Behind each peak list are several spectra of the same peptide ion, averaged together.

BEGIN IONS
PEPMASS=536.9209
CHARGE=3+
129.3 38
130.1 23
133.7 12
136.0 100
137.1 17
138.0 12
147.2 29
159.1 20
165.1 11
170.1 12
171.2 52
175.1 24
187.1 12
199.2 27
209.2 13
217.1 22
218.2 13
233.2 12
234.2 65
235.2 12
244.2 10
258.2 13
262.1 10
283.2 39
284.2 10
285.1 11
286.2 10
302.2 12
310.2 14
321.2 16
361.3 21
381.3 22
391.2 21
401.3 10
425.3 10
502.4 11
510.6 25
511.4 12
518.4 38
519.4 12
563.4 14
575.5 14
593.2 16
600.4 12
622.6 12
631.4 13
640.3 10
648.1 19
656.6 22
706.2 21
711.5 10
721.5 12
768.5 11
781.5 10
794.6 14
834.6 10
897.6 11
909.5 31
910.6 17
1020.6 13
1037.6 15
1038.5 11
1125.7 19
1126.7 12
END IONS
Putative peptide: NFYFQDYIHAYK [0.99]
Mods: none; Formula: C79H101N17O20; Monoisotopic mass: 1607.7409 Da; Share of listed intensity explained: 38%; Order not fixed by the main ion series: N1-F2
Fragment annotation: y1 147.2, y2 310.2, y3 381.3, y4 518.4, y5 631.4, y6 794.6, y7 909.5, y8 1037.6, y9²⁺ 593.2, b2 262.1, b3 425.3, y1-H2O 129.3, b2-H2O 244.2, a2 234.2, imm. Y 136.0, y7+i 910.6, y8+i 1038.5

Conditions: The sample material stems from Zea mays. The data were collected using HCD fragmentation. Expect fragment mass errors of up to 0.5 m/z.